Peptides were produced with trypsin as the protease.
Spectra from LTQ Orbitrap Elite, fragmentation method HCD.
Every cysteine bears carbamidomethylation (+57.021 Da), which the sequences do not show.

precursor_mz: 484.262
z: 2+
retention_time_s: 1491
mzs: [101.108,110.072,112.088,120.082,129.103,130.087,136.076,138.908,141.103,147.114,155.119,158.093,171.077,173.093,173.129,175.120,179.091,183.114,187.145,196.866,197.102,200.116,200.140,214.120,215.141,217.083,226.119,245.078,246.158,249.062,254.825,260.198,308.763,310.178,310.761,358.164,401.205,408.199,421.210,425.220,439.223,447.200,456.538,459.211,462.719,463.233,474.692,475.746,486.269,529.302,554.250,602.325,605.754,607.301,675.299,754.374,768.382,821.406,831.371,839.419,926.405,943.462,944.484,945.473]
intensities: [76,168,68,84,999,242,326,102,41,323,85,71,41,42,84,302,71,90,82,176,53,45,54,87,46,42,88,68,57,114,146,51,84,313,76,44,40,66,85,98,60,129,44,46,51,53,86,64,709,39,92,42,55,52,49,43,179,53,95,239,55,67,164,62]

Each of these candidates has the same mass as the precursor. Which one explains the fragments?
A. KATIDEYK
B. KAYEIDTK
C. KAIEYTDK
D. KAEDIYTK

A, namely KATIDEYK.

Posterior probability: 99%
Peak labels: 129.103 -> y1-H2O; 136.076 -> imm Y; 147.114 -> y1; 310.178 -> y2; 130.087 -> y1-NH3; 839.419 -> y7; 768.382 -> y6; 554.250 -> y4; 183.114 -> b2-NH3; 421.210 -> y3-H2O; 101.108 -> a1; 475.746 -> parent-NH3 2+; 439.223 -> y3; 200.140 -> b2; 821.406 -> b7; 459.211 -> internal-TIDE; 358.164 -> internal-IDE; 401.205 -> internal-ATID; 529.302 -> b5